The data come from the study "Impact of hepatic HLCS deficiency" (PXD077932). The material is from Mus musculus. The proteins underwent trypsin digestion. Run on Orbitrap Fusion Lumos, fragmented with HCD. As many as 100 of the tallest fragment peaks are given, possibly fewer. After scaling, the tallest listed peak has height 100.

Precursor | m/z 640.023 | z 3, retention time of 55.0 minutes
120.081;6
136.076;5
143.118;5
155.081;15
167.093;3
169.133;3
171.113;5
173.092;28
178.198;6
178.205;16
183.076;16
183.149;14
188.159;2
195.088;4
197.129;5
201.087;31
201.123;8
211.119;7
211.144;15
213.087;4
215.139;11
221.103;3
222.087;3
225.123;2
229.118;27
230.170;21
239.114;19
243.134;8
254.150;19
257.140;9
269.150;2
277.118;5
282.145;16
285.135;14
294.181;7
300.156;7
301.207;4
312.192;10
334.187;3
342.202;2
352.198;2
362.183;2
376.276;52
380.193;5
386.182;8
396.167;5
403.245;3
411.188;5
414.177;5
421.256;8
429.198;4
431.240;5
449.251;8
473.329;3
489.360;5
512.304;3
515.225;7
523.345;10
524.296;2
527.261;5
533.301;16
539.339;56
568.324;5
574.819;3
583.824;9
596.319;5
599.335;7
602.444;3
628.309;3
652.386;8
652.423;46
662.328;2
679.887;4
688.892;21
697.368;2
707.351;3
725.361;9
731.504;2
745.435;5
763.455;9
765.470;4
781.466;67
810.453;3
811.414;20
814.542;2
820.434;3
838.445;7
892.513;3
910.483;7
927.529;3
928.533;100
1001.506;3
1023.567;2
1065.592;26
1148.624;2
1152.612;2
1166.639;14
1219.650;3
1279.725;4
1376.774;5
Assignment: EAVELPLTHFELYK[+229.1629] [very strong, 99%]
Modified residues: a TMT 6/10/11-plex tag on K14 | Neutral mass: 1917.047 Da
Interpreted peaks:
- 120.081: immonium F
- 136.076: immonium Y
- 143.118: internal AV-CO
- 171.113: internal AV
- 173.092: a2
- 183.076: b2-H2O
- 183.149: internal LP-CO
- 197.129: internal LT-H2O
- 201.087: b2
- 201.123: internal VE-CO
- 211.119: internal TH-CO
- 211.144: internal LP
- 215.139: internal LT
- 221.103: internal TH-H2O
- 225.123: internal EL-H2O
- 229.118: internal VE
- 230.170: cleaved tag
- 239.114: internal TH
- 243.134: internal EL
- 257.140: internal HF-CO
- 277.118: internal FE
- 282.145: b3-H2O
- 285.135: internal HF
- 294.181: internal PLT-H2O
- 300.156: b3
- 312.192: internal PLT
- 334.187: internal LTH-H2O
- 342.202: internal VEL
- 352.198: internal LTH
- 376.276: y1
- 386.182: internal THF
- 396.167: internal HFE-H2O
- 411.188: b4-H2O
- 414.177: internal HFE
- 429.198: b4
- 449.251: internal PLTH
- 515.225: internal THFE
- 524.296: y6-H2O++
- 527.261: internal HFEL
- 533.301: y6++
- 539.339: y2
- 574.819: y7-H2O++
- 583.824: y7++
- 596.319: internal PLTHF
- 652.423: y3
- 679.887: y9-H2O++
- 688.892: y9++
- 725.361: internal PLTHFE
- 745.435: y10++
- 763.455: y4-H2O
- 781.466: y4
- 928.533: y5
- 1065.592: y6
- 1148.624: y7-H2O
- 1166.639: y7
- 1279.725: y8
- 1376.774: y9